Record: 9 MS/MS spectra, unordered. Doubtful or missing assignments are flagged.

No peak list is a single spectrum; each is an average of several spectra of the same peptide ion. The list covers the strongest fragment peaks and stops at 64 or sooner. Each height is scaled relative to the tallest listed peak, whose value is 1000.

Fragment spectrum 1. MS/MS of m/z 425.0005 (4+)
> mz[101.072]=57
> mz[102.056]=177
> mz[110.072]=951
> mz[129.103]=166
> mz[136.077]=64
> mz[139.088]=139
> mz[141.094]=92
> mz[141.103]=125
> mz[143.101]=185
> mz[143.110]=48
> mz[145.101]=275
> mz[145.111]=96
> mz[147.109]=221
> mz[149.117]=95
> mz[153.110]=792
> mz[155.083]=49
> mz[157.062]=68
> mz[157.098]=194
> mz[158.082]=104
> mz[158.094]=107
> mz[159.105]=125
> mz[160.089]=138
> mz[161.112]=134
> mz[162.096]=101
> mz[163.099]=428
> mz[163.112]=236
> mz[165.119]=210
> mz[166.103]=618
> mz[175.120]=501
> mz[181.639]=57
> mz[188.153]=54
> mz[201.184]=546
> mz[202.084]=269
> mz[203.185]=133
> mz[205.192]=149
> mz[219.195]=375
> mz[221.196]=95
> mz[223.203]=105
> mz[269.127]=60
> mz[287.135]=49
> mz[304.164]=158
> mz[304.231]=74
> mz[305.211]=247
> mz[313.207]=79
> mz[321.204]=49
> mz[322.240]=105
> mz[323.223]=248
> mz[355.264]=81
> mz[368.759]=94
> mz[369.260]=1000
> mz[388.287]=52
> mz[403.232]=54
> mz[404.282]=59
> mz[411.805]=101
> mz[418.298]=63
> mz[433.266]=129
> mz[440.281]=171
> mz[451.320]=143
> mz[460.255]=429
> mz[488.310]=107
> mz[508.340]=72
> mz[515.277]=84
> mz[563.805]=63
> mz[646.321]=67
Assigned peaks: 175.12 y1, 304.16 y2, 403.23 y3, 460.26 y4, 646.32 y6, 369.26 b1++, 158.09 y1-NH3, 287.14 y2-NH3, 102.06 E immonium, 305.21 whole tag
Ranking:
* [iTRAQ8plex]-K[iTRAQ8plex]ISNGEGVER (0.99)
Chemical formula: C58[13C]14H125N21[15N]2O23; Theoretical neutral mass: 1695.9729 Da; Protein's organism: Escherichia coli; Residues whose order the peaks leave open: I2-N4, G5-E6

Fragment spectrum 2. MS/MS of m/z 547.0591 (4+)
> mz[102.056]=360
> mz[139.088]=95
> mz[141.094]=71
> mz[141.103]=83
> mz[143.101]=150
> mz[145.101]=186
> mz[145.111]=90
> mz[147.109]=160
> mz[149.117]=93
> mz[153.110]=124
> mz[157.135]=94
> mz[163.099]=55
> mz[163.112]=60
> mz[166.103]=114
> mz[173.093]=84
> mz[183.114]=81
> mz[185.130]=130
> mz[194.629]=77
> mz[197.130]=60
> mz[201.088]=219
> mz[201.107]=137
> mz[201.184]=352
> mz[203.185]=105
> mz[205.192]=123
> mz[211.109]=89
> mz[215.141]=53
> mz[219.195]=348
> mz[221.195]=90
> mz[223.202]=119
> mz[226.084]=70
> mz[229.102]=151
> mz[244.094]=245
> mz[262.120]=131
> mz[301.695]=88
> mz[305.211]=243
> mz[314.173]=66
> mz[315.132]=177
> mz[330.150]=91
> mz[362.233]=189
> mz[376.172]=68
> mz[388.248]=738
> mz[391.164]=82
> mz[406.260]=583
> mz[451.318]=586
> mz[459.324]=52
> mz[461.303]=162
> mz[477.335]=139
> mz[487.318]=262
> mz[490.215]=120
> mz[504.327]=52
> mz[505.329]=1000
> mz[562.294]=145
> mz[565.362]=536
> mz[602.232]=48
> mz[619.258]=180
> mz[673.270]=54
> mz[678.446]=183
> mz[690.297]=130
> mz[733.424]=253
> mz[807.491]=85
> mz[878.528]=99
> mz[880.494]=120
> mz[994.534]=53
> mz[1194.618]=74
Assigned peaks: 451.32 y1, 565.36 y2, 678.45 y3, 807.49 y4, 878.53 y5, 406.26 b1, 505.33 b2, 733.42 b4, 880.49 b5, 994.53 b6, 1194.62 b8, 487.32 b2-H2O, 477.34 a2, 314.17 internal EAL, 315.13 internal NEA, 376.17 internal PMF, 391.16 internal FNE, 490.22 internal PMFN, 619.26 internal PMFNE, 690.30 internal PMFNEA, 102.06 E immonium, 305.21 whole tag
Ranking:
* [iTRAQ8plex]-TVPMFNEALAELNK[iTRAQ8plex] (0.99)
Chemical formula: C84[13C]14H161N23[15N]2O28S; Theoretical neutral mass: 2184.2074 Da; Protein's organism: Escherichia coli; Residues whose order the peaks leave open: P3-M4, E7-A8

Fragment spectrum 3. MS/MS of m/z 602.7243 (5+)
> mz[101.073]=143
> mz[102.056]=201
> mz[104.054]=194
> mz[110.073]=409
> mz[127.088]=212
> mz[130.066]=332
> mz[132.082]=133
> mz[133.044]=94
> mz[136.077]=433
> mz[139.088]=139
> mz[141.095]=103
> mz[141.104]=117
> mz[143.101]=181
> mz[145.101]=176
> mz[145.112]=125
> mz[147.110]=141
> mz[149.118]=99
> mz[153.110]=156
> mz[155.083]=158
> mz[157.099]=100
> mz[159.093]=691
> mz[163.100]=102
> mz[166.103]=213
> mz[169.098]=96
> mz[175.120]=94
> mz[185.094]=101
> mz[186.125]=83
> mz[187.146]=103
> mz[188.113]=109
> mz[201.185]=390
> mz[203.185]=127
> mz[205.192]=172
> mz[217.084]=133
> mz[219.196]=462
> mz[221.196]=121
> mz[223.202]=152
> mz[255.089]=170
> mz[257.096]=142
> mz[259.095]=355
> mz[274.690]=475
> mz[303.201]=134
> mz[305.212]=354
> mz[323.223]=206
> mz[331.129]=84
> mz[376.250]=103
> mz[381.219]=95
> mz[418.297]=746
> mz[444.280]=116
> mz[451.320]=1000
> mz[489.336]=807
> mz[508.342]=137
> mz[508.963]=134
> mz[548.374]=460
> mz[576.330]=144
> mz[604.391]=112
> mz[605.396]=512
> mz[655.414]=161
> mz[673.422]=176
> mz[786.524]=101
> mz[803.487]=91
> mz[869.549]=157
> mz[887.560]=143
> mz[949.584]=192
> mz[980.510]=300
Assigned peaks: 451.32 y1, 548.37 y2, 274.69 y2++, 605.40 y3, 303.20 y3++, 418.30 b1, 489.34 b2, 673.42 b4, 887.56 b6, 655.41 b4-H2O, 869.55 b6-H2O, 331.13 internal SEN, 102.06 E immonium, 133.04 C(cam) immonium, 159.09 W immonium, 305.21 whole tag
Ranking:
* [iTRAQ8plex]-LAPSLTLGC[Carbamidomethyl]GSWGGNSISENVGPK[iTRAQ8plex] (0.90)
Chemical formula: C117[13C]14H213N35[15N]2O41S; Theoretical neutral mass: 3008.5851 Da; Protein's organism: Escherichia coli; Residues whose order the peaks leave open: P3-S4, L5-T6, L7-V21

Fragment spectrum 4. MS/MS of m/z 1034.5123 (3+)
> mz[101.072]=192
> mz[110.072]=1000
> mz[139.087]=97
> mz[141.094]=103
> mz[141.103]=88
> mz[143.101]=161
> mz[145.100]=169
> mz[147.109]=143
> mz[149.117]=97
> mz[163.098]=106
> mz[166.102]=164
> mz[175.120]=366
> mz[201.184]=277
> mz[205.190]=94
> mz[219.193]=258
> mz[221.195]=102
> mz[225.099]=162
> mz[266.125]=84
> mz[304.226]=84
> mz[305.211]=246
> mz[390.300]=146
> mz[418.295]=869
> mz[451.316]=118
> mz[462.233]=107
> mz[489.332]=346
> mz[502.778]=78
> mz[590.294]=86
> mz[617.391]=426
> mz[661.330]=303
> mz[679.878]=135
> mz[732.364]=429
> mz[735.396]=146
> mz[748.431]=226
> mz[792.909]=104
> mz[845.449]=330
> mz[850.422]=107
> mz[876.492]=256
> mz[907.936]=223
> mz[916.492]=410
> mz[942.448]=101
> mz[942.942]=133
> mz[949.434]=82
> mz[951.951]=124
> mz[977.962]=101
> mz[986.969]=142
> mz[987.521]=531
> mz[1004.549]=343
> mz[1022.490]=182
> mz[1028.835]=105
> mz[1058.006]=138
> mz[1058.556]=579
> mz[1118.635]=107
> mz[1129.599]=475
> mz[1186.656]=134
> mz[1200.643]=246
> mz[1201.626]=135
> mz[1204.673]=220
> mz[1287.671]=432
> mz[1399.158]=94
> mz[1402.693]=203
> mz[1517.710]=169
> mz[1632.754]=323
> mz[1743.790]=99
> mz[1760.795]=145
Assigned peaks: 175.12 y1, 462.23 y4, 590.29 y5, 661.33 y6, 732.36 y7, 845.45 y8, 916.49 y9, 987.52 y10, 1058.56 y11, 1129.60 y12, 1200.64 y13, 1287.67 y14, 1402.69 y15, 1517.71 y16, 1632.75 y17, 1760.80 y18, 949.43 y19++, 418.30 b1, 489.33 b2, 617.39 b3, 748.43 b4, 876.49 b5, 1004.55 b6, 1204.67 b8, 735.40 b10++, 792.91 b11++, 850.42 b12++, 907.94 b13++, 986.97 b15++, 1022.49 b16++, 1058.01 b17++, 1743.79 y18-NH3, 1186.66 b8-H2O, 942.45 b14-H2O++, 942.94 b14-NH3++, 977.96 b15-H2O++, 390.30 a1, 1028.84 precursor-NH3+++, 225.10 internal SH, 266.13 internal HQ, 101.07 Q immonium, 110.07 H immonium, 305.21 whole tag, 1201.63 y13 isotope
Ranking:
* [iTRAQ8plex]-LAQMQQLSHQDDDSAAAAALAAQTGER (0.99)
Chemical formula: C120[13C]7H209N40[15N]O47S; Theoretical neutral mass: 3100.5150 Da; Protein's organism: Escherichia coli; Residues whose order the peaks leave open: L7-S8, T24-E26

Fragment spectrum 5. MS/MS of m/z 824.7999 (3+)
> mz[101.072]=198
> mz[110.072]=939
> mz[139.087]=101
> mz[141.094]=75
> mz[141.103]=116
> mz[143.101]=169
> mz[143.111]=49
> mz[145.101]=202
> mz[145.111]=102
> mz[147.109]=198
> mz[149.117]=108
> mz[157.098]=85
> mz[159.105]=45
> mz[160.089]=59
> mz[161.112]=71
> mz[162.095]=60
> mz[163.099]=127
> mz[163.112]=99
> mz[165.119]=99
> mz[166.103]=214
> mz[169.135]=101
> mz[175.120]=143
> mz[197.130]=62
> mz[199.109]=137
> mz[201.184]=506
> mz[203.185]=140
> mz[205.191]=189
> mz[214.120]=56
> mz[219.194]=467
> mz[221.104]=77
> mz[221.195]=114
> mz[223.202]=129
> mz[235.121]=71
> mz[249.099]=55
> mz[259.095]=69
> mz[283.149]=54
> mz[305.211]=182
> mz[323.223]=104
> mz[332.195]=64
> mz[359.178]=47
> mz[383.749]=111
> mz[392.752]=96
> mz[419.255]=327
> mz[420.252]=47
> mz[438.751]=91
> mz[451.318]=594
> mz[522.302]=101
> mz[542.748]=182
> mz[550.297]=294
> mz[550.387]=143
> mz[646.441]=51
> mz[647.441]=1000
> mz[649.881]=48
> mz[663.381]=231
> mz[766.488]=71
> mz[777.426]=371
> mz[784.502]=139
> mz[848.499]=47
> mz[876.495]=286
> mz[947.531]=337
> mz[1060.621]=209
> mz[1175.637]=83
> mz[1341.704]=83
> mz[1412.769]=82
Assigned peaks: 451.32 y1, 550.39 y2, 647.44 y3, 784.50 y4, 392.75 y4++, 649.88 y9++, 1412.77 y10, 848.50 y13++, 419.26 b1, 550.30 b2, 663.38 b3, 777.43 b4, 876.50 b5, 947.53 b6, 1060.62 b7, 766.49 y4-H2O, 522.30 a2, 169.14 internal PV-CO, 197.13 internal PV, 214.12 internal NV, 235.12 internal HP, 359.18 internal MIN, 101.07 Q immonium, 110.07 H immonium, 305.21 whole tag, 420.25 b1 isotope
Ranking:
* [iTRAQ8plex]-NMINVALNN[Deamidated]GTLQHPVK[iTRAQ8plex] (0.70)
* [iTRAQ8plex]-NMINVALN[Deamidated]NGTLQHPVK[iTRAQ8plex] (0.30)
Protein's organism: Escherichia coli

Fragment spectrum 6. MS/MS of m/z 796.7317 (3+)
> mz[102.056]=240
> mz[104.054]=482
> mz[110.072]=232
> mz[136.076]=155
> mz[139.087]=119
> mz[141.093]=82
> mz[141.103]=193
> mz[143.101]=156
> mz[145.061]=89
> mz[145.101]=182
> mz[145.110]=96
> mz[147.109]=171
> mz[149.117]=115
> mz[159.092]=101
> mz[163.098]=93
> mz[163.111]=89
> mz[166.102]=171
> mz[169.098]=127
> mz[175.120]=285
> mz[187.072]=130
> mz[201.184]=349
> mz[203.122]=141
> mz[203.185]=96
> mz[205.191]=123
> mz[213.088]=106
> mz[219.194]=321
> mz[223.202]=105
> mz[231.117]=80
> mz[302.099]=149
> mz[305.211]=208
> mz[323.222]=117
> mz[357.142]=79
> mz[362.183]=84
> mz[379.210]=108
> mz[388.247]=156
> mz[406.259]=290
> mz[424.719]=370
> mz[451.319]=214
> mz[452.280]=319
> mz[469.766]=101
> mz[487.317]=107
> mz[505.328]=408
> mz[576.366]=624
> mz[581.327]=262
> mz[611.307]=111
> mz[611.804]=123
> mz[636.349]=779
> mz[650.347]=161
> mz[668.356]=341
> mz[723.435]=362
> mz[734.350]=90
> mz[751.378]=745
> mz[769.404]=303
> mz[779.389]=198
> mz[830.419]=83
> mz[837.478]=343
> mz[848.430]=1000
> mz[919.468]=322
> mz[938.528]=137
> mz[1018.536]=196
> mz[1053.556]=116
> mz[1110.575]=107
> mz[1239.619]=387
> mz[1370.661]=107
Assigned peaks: 175.12 y1, 379.21 y3, 636.35 y6, 751.38 y7, 848.43 y8, 424.72 y8++, 919.47 y9, 1018.54 y10, 406.26 b1, 505.33 b2, 576.37 b3, 723.44 b4, 837.48 b5, 938.53 b6, 1053.56 b7, 1110.58 b8, 1239.62 b9, 1370.66 b10, 362.18 y3-NH3, 734.35 y7-NH3, 830.42 y8-H2O, 487.32 b2-H2O, 141.10 internal AP-CO, 145.06 internal GS, 169.10 internal AP, 187.07 internal GE, 203.12 internal MV-CO, 213.09 internal PN[Deamidated], 231.12 internal MV, 302.10 internal N[Deamidated]GE, 357.14 internal PN[Deamidated]GS, 102.06 E immonium, 104.05 M immonium, 305.21 whole tag
Ranking:
* [iTRAQ8plex]-TVAFNTN[Deamidated]GEMVAPN[Deamidated]GSIGFR (0.99)
Chemical formula: C97[13C]7H162N27[15N]O34S; Theoretical neutral mass: 2387.1734 Da; Protein's organism: Escherichia coli; Residues whose order the peaks leave open: G15-I17, G18-F19

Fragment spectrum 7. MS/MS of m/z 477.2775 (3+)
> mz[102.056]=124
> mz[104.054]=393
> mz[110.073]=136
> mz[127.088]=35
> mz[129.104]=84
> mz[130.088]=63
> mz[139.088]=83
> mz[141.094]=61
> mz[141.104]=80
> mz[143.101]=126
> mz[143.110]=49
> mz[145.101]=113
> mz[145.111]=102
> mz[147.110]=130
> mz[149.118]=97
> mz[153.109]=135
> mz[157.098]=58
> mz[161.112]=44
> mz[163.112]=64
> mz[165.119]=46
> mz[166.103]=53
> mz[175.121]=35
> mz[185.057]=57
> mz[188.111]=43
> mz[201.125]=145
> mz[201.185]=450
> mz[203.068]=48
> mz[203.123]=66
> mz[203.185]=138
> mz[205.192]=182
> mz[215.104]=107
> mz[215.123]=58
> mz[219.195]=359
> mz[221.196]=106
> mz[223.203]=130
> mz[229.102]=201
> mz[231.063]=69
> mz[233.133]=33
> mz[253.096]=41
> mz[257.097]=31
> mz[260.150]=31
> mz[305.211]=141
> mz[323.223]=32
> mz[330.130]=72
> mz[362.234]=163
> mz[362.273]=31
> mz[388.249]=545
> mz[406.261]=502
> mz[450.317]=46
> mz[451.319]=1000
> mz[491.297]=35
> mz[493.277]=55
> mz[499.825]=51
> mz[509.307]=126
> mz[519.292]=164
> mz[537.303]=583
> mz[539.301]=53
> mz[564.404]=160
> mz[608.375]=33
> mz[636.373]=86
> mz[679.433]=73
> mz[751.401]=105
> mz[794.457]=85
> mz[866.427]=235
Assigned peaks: 451.32 y1, 564.40 y2, 679.43 y3, 794.46 y4, 406.26 b1, 537.30 b2, 636.37 b3, 751.40 b4, 866.43 b5, 519.29 b2-H2O, 509.31 a2, 608.38 a3, 203.07 internal DD-CO, 215.10 internal VD, 231.06 internal DD, 330.13 internal VDD, 104.05 M immonium, 305.21 whole tag
Ranking:
* [iTRAQ8plex]-TMVDDLK[iTRAQ8plex] (0.99)
Chemical formula: C48[13C]14H108N14[15N]2O19S; Theoretical neutral mass: 1428.8108 Da; Protein's organism: Escherichia coli; Residues whose order the peaks leave open: none

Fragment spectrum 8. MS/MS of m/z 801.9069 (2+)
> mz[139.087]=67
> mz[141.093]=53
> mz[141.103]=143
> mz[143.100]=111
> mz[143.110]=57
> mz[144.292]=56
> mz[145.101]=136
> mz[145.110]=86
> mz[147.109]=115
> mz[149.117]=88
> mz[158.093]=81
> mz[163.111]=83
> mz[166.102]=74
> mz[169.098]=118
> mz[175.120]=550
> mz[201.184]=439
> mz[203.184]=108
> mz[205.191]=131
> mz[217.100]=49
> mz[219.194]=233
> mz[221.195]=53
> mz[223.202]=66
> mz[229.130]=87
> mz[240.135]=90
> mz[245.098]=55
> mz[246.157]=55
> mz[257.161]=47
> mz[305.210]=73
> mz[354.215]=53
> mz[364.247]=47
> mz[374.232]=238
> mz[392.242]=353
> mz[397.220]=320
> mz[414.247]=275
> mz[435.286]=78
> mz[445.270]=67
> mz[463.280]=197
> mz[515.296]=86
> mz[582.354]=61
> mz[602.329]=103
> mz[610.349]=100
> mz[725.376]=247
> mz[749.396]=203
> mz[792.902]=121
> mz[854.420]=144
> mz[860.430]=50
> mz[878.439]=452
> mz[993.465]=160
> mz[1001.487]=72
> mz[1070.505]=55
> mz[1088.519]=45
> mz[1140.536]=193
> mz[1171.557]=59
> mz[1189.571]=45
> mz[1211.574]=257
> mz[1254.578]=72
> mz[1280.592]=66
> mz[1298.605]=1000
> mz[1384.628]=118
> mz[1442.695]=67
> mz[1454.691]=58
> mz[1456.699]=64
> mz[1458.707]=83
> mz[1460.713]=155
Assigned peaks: 175.12 y1, 246.16 y2, 414.25 y4, 515.30 y5, 602.33 y6, 749.40 y7, 878.44 y8, 993.47 y9, 1140.54 y10, 1211.57 y11, 392.24 b1, 463.28 b2, 610.35 b3, 725.38 b4, 854.42 b5, 1001.49 b6, 1088.52 b7, 1189.57 b8, 158.09 y1-NH3, 229.13 y2-NH3, 397.22 y4-NH3, 860.43 y8-H2O, 445.27 b2-H2O, 1070.51 b7-H2O, 1171.56 b8-H2O, 364.25 a1, 435.29 a2, 582.35 a3, 792.90 precursor-H2O++, 141.10 internal PA-CO, 169.10 internal PA, 240.14 internal PAA, 305.21 whole tag
Ranking:
* [iTRAQ8plex]-SAFDEFSTPAAR (0.99)
Chemical formula: C64[13C]7H107N18[15N]O23; Theoretical neutral mass: 1601.7992 Da; Protein's organism: Escherichia coli; Residues whose order the peaks leave open: P9-A10

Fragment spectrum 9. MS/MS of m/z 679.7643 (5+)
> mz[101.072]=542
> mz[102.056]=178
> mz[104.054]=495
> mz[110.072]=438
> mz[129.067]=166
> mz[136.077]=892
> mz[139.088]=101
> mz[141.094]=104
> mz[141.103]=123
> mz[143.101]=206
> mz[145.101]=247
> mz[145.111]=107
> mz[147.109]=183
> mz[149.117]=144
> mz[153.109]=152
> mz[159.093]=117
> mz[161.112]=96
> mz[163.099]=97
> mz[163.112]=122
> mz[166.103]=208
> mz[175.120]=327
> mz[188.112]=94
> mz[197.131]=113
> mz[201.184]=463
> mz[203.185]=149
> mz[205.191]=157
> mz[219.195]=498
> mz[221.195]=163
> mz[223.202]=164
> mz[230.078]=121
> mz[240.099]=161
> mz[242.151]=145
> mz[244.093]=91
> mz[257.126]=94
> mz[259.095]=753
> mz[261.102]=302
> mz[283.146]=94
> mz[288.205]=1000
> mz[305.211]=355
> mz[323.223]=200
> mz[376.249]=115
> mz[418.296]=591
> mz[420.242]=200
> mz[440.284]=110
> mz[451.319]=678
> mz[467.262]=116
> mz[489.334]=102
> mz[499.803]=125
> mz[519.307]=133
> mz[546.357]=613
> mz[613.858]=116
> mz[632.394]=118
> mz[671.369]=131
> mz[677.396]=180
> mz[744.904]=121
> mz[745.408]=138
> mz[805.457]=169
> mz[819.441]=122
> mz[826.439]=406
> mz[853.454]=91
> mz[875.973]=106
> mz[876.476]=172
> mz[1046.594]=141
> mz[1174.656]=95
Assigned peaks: 175.12 y1, 288.21 y2, 499.80 y5++, 613.86 y7++, 671.37 y8++, 744.90 y9++, 826.44 y10++, 875.97 y11++, 418.30 b1, 546.36 b2, 677.40 b3, 805.46 b4, 1046.59 b6, 1174.66 b7, 101.07 Q immonium, 104.05 M immonium, 136.08 Y immonium, 305.21 whole tag, 745.41 y9++ isotope, 876.48 y11++ isotope
Ranking:
* [iTRAQ8plex]-LQMQQLQQNN[Deamidated]IVYFDLDK[iTRAQ8plex]YDIR (0.50)
* [iTRAQ8plex]-LQMQQLQQN[Deamidated]NIVYFDLDK[iTRAQ8plex]YDIR (0.50)
Protein's organism: Escherichia coli

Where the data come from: Species sampled: Escherichia coli. Acquired with HCD fragmentation.